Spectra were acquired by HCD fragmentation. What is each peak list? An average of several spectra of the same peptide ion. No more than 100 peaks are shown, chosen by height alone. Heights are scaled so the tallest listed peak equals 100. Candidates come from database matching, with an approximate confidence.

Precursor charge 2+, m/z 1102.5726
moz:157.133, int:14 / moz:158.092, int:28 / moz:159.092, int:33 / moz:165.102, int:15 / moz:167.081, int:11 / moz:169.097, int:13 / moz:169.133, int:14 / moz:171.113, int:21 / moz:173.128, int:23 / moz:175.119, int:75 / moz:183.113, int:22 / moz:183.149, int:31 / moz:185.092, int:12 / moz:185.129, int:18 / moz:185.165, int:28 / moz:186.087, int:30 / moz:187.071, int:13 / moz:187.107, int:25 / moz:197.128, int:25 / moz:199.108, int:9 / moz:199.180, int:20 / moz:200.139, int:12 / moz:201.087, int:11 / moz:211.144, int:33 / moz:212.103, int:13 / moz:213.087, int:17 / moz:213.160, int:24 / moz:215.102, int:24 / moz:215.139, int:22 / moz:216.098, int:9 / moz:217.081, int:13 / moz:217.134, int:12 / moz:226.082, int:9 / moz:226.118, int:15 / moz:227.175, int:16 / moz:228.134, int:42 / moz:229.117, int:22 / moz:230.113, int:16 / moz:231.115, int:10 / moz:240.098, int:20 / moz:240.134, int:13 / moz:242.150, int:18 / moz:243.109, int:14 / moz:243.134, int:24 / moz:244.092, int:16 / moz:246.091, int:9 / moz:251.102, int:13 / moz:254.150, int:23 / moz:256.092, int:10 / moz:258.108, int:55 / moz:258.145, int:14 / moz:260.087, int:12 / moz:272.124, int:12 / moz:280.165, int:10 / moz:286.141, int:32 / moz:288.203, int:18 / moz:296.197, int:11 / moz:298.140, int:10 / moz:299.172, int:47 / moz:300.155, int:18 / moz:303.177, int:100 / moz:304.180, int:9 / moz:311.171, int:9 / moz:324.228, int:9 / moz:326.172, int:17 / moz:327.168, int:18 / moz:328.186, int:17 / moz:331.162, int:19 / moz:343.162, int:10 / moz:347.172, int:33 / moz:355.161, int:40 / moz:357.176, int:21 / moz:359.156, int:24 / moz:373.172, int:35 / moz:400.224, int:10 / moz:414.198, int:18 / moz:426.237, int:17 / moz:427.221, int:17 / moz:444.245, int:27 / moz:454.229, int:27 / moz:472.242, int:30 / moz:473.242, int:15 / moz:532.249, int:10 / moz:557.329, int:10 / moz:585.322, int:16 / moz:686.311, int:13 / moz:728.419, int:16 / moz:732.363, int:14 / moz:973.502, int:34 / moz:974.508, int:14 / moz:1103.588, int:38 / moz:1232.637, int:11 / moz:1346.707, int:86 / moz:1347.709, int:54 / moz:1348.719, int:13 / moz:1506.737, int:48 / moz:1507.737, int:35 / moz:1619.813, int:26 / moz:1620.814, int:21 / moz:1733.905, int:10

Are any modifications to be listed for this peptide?
Yes, it bears carbamidomethylation on C8.

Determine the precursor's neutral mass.
2203.131 Da, from (m/z − 1.00728) × 2.

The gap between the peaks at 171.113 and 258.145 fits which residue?
Spacing 87.032 -> serine (S), residue mass 87.032.

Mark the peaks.
y2 = 303.177; y12 = 1346.707; y1 = 175.119; y12 13C = 1347.709; y13 = 1506.737; b4-H2O = 355.161; b4 = 373.172; y13 13C = 1507.737; y9 = 973.502; b5 = 472.242; y1-NH3 = 158.092; a5 = 444.245; b5-H2O = 454.229; y14 = 1619.813; int GSDV = 359.156; b2 = 171.113; y14 13C = 1620.814; int GAL = 242.150; int DVL = 328.186; b6 = 585.322; b5 13C = 473.242; y6 = 732.363; y9 13C = 974.508; b3 = 258.145; y12 13C2 = 1348.719; b3-H2O = 240.134; int GSD = 260.087; y11-NH3 = 1232.637; int LND = 343.162; y4 = 532.249; a6 = 557.329; y2 13C = 304.180

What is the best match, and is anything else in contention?
- IGSDVLLC[Carbamidomethyl]PLYGALSLNDQR (firm)

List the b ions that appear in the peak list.
b2, b3, b4, b5 and b6.

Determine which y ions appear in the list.
y1, y2, y4, y6, y9, y12, y13 and y14.